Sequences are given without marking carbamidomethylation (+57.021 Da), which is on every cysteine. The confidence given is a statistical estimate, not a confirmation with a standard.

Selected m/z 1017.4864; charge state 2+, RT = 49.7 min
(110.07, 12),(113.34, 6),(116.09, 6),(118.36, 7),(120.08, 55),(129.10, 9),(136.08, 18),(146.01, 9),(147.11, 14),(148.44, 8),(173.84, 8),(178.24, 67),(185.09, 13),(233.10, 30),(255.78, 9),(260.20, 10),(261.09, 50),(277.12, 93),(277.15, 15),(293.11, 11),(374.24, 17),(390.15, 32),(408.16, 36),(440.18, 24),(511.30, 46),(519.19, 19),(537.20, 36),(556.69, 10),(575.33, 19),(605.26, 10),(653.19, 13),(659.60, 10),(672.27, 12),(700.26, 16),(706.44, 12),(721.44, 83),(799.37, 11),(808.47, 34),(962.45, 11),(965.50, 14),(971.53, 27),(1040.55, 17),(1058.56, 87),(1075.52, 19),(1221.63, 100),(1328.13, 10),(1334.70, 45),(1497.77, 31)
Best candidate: EMFEYLYSYSPLHNLK (prob. 0.99)
Explained intensity: 79%; Precursor neutral mass: 2032.958 Da; Order not fixed by the main ion series: E1-M2, P11-L12
Peaks accounted for:
147.11	y1
260.20	y2
374.24	y3
511.30	y4
721.44	y6
808.47	y7
971.53	y8
1058.56	y9
1221.63	y10
1334.70	y11
1497.77	y12
261.09	b2
408.16	b3
537.20	b4
700.26	b5
129.10	y1-H2O
1040.55	y9-H2O
390.15	b3-H2O
519.19	b4-H2O
233.10	a2
672.27	a5
185.09	int(SP)
277.12	int(FE)
277.15	int(YL)
293.11	int(EY)
440.18	int(FEY)
110.07	imm H
120.08	imm F
136.08	imm Y

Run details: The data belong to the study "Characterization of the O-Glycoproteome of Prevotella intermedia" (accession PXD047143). The sample comes from Prevotella intermedia ATCC 25611 = DSM 20706. The sample: strain: ATCC 25611. The proteins were cleaved with trypsin. The peptides were measured on Orbitrap Fusion Lumos.